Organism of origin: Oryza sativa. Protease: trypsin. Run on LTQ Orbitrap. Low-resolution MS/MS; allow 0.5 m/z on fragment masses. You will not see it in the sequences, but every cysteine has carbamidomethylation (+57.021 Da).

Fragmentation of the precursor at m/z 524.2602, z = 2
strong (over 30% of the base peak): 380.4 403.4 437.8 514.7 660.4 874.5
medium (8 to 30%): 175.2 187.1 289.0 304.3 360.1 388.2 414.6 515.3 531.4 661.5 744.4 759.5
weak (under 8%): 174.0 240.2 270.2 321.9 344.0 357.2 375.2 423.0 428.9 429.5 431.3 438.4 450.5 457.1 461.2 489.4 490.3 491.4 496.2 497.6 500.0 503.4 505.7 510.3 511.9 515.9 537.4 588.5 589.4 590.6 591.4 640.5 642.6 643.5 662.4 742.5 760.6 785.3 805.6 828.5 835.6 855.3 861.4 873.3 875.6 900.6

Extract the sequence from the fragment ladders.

The precursor ion (m/z 524.2602, charge 2+) has a neutral mass of 1046.506 Da.

y ladder as read from the C-terminus, with water plus a proton (19.018) as the base:
y1 175.2: +156.2 = R
y2 304.3: +129.1 = E
y3 403.4: +99.1 = V
y4 531.4: +128.0 = K/Q
y5 660.4: +129.0 = E
y6 759.5: +99.1 = V
y7 874.5: +115.0 = D
From: last y ion; to: whole peptide (MH+); difference: 173.0 = a gap (residues unknown)

b ladder, starting at 1.007 for a proton, read from the N-terminus:
b 174.0: +173.0 = a gap (residues unknown)
b 289.0: +115.0 = D
b 388.2: +99.2 = V
b 744.4: +356.2 = a gap (residues unknown)
Last b ion to whole peptide (MH+, less water): 285.1 = a mass that would fit E + R, or V + W

These singly charged ions give only part of the sequence: <gap 173.0>DVE(K/Q)VER.

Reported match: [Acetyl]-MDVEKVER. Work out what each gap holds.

173.0: [Acetyl]-M, 173.051 by calculation
Calculated mass 1046.507 Da; observed 1046.506 Da.

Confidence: firm
Explained peaks:
174.0 → b(1)
175.2 → y(1)
289.0 → b(2)
304.3 → y(2)
360.1 → a(3)
380.4 → y(6) 2+
388.2 → b(3)
403.4 → y(3)
437.8 → y(7) 2+
515.3 → prec-H2O 2+
531.4 → y(4)
660.4 → y(5)
661.5 → y(5) M+1
742.5 → y(6)-NH3
744.4 → b(6)
759.5 → y(6)
760.6 → y(6) M+1
874.5 → y(7)
875.6 → y(7) M+1